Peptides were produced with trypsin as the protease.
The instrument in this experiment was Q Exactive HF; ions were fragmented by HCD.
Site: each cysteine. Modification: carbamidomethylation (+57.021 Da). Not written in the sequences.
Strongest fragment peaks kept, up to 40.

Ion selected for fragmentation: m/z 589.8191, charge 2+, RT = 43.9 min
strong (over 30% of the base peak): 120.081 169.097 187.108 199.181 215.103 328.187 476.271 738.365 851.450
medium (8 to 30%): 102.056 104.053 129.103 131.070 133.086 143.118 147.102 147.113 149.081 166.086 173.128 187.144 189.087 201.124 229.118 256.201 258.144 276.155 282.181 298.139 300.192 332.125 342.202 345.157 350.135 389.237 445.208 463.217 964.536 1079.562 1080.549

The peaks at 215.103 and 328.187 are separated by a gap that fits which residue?
Spacing 113.084 -> leucine or isoleucine (L/I), residue mass 113.084.

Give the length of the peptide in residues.
Number of residues: 10.

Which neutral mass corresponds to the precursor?
1177.624 Da [(m/z − 1.00728) × 2].

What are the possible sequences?
1) VDIIFDSIEK: 99%

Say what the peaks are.
y6	738.37
y7	851.45
b2	215.10
a2	187.11
b3	328.19
F immonium	120.08
y4	476.27
y2	276.16
y9	1079.56
y8	964.54
y2-H2O	258.14
internal SI	201.12
internal DI	229.12
internal FDS	350.14
internal FDS-H2O	332.13
internal SI-CO	173.13
y1-H2O	129.10
internal IFDS	463.22
y1	147.11
y3	389.24
a3	300.19
internal DII	342.20
E immonium	102.06